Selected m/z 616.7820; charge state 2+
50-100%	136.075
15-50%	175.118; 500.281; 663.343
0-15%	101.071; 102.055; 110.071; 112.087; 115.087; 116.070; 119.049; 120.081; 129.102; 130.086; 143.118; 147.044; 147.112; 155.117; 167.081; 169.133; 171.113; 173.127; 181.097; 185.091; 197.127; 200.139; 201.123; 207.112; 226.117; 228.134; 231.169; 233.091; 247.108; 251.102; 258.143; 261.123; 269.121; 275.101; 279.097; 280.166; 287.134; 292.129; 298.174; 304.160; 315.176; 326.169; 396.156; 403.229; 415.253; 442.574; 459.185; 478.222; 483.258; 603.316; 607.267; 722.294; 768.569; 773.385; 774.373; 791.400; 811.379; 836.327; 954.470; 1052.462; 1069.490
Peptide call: YDYQYPVER, firm, 99%
PTMs: none
Monoisotopic mass: 1231.5510 Da
Precursor mass error: -1.2 ppm
Explained intensity: 74%
Cleavages seen: 8 of 8
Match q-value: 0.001
Observed mass: 1231.549 Da
Peptide ends: one end was not made by the enzyme
Residues the ladder does not order: none
Labelled peaks: {"101.071": "Imm-Q", "102.055": "Imm-E", "112.087": "Imm-R-NH3", "136.075": "Imm-Y", "169.133": "int. PV-CO", "175.118": "y1", "197.127": "int. PV", "251.102": "a2", "261.123": "int. YP", "279.097": "b2", "287.134": "y2-NH3", "292.129": "int. YQ", "304.160": "y2", "326.169": "int. PVE", "403.229": "y3", "483.258": "y4-NH3", "500.281": "y4", "663.343": "y5", "773.385": "y6-H2O", "774.373": "y6-NH3", "791.400": "y6", "954.470": "y7", "1052.462": "y8-NH3", "1069.490": "y8"}

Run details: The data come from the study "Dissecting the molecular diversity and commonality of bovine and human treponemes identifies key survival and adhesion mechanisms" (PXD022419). The sample: material: cell pellet. Peptides were generated by digestion with trypsin. Instrument | Q Exactive.